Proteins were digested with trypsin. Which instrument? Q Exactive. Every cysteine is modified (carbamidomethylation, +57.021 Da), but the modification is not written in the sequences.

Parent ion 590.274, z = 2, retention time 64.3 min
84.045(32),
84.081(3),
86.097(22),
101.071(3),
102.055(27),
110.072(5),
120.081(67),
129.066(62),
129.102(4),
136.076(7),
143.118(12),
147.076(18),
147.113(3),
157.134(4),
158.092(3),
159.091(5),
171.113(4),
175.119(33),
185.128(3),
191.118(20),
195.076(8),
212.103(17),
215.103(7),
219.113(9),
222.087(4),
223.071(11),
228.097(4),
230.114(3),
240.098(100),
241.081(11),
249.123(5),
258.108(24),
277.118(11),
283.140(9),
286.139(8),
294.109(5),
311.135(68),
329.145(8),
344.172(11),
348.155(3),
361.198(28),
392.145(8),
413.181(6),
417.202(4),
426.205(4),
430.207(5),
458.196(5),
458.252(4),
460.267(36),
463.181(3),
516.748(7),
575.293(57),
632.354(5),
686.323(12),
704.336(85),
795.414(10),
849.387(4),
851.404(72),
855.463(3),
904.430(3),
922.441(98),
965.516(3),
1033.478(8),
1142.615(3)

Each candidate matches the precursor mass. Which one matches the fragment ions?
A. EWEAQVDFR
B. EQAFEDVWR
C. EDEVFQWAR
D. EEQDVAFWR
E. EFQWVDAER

B, peptide EQAFEDVWR. How many b and y ions match? 1 for A, 10 for B, 1 for C, 2 for D and 2 for E.

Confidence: confident, 99%
Fragment matches:
240.098 → b2-H2O
922.441 → y7
704.336 → y5
851.404 → y6
311.135 → b3-H2O
120.081 → F immonium
575.293 → y4
460.267 → y3
175.119 → y1
84.045 → E-H2O immonium
361.198 → y2
102.055 → a1
258.108 → b2
191.118 → internal AF-CO
686.323 → y5-H2O
277.118 → internal FE
241.081 → b2-NH3
344.172 → y2-NH3
219.113 → internal AF
1033.478 → y8-NH3
329.145 → b3
392.145 → internal FED
215.103 → internal DV
516.748 → y8-H2O²⁺
249.123 → internal FE-CO
159.091 → W immonium
426.205 → y6²⁺
417.202 → y6-H2O²⁺
158.092 → y1-NH3
463.181 → internal AFED
230.114 → a2
904.430 → y7-H2O
348.155 → internal AFE
101.071 → Q immonium